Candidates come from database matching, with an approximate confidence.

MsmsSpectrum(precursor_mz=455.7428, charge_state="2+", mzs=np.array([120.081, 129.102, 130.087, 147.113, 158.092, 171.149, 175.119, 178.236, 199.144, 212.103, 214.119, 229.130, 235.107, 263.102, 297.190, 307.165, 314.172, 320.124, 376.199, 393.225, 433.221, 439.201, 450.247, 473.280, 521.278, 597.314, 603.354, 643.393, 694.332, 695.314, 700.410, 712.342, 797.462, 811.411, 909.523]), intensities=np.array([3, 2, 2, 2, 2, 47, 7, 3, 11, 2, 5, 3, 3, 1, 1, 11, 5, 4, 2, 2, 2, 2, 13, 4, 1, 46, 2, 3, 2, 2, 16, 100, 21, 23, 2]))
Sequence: VVDFGFAR
Confidence in the match: very strong, 99%
Calculated monoisotopic mass: 909.4709 Da
Precursor error: +0.2 ppm
Precursor neutral mass: 909.471 Da
Order not fixed by the main ion series: F6-A7
Assignments: imm(F) 120.081; y1-NH3 158.092; a2 171.149; y1 175.119; b2 199.144; y2-NH3 229.130; internal DF-CO 235.107; internal DF 263.102; b3 314.172; internal DFG 320.124; y3-NH3 376.199; y3 393.225; y4-NH3 433.221; y4 450.247; y5 597.314; y6-H2O 694.332; y6-NH3 695.314; y6 712.342; y7 811.411

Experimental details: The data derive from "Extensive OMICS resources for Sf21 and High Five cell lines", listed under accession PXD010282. Organisms in this study: Spodoptera frugiperda and Trichoplusia ni. The digesting enzyme was trypsin. These are deconvoluted peaks, so an ion of higher charge, the precursor included, can appear at its 1+ m/z.